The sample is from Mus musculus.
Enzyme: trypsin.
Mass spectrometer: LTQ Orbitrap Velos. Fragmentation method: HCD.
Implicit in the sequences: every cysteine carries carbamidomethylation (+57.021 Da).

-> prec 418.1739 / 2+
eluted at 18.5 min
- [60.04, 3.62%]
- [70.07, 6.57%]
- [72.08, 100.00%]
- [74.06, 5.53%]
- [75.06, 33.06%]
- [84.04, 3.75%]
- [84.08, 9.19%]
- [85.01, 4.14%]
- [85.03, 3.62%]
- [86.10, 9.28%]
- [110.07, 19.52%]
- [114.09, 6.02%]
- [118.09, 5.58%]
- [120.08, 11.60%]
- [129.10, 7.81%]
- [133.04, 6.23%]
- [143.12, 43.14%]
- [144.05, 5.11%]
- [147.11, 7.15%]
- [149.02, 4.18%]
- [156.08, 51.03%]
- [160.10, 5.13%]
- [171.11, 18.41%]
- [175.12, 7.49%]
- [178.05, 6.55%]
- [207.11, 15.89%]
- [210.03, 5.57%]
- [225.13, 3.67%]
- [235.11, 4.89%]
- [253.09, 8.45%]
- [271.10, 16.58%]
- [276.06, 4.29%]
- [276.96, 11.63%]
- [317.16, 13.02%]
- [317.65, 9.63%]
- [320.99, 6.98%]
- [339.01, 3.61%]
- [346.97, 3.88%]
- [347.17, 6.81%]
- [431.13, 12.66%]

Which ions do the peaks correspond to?
y1 +H: 156.08
y2 +D: 271.10
y3 +C: 431.13
b2 +VA: 171.11
y2-H2O: 253.09
a2: 143.12
int SF-CO: 207.11
int SF: 235.11
int CD: 276.06
immonium S: 60.04
immonium V: 72.08
immonium H: 110.07
immonium F: 120.08
immonium C(cam): 133.04

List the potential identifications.
VASFCDH (85%); alternatively anything else (15%)

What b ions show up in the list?
b2.

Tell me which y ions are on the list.
y1, y2 and y3.

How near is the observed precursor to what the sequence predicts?
The error is +0.2 ppm relative to the theoretical m/z of 418.1738.

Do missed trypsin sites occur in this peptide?
There are none.